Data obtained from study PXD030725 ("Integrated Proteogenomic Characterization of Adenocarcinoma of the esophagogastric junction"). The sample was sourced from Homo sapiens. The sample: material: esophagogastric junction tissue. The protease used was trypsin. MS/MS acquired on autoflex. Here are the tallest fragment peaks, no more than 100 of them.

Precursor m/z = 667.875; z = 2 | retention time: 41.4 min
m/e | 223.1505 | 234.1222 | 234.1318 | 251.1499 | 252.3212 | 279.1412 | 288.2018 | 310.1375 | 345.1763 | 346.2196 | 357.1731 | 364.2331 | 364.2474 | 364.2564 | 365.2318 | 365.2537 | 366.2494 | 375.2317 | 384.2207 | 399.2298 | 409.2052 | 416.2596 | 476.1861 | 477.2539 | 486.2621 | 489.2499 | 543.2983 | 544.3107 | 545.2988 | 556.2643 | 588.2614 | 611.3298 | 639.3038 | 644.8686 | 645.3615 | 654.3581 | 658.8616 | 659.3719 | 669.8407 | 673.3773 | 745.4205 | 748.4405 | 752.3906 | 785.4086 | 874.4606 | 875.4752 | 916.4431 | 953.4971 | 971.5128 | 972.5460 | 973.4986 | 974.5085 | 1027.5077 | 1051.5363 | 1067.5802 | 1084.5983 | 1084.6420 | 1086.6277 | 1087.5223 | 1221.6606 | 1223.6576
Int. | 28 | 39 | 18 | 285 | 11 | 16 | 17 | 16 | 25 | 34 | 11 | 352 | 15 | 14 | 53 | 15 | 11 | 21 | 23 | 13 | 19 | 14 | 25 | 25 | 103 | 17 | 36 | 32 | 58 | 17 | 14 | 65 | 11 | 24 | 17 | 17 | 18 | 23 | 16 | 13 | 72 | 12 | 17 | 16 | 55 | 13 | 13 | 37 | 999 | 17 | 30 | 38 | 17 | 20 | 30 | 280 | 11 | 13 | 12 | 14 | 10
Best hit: IHLPETVEQLR
Estimated confidence: 99%
Mods: none
Theoretical neutral mass: 1333.7354 Da
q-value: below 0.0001
Protein match: Peripheral plasma membrane protein CASK (CASK, O14936)
Organism: Homo sapiens
Order not shown by the fragments: T6-V7, L10-R11
Peaks accounted for:
y8: 971.51
b3: 364.23
b2: 251.15
y9: 1084.60
y8++: 486.26
y6: 745.42
y10++: 611.33
y4: 545.30
y7: 874.46
y8-H2O: 953.50
b3-H2O: 346.22
y9-NH3: 1067.58
y8-H2O++: 477.25
p-H2O++: 658.86
y2: 288.20
y3: 416.26
y10: 1221.66
y3-NH3: 399.23
VEQ internal: 357.17